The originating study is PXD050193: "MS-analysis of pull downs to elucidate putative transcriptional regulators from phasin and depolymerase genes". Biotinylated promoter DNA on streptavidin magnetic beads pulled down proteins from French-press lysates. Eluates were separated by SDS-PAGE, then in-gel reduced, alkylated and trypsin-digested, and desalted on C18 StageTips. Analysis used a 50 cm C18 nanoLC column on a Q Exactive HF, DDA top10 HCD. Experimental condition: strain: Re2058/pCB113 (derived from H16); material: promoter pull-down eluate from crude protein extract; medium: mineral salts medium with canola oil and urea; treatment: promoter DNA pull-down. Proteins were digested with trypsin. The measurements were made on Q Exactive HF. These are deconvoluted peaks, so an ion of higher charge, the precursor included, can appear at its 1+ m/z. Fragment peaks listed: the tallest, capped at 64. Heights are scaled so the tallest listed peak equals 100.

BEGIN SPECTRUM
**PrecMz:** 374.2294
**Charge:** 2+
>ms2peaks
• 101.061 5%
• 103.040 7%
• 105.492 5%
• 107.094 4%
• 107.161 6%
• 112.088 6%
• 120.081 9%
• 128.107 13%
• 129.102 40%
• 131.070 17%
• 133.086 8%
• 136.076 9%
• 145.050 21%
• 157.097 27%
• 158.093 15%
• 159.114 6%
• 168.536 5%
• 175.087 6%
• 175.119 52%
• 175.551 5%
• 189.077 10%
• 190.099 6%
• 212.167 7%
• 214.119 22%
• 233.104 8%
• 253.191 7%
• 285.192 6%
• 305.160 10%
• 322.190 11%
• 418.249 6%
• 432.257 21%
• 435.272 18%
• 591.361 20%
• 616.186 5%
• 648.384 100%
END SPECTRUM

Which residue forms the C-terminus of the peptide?
The residue is arginine (R).

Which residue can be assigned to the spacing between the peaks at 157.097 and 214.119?
Peak-to-peak difference 57.022; matches glycine (G), residue mass 57.021.

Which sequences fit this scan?
VGGVLFR
Posterior probability: 99%
Other possibilities: -

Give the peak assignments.
y6 648.384 | y1 175.119 | a2 129.102 | b2 157.097 | b3 214.119 | y5 591.361 | y3 435.272 | y1-17 158.093 | y2 322.190 | y2-17 305.160 | immonium F 120.081 | immonium R-17 112.088 | y3-17 418.249

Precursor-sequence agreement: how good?
Error in ppm: +0.5 (calculated m/z 374.2292).

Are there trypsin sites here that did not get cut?
The peptide contains none.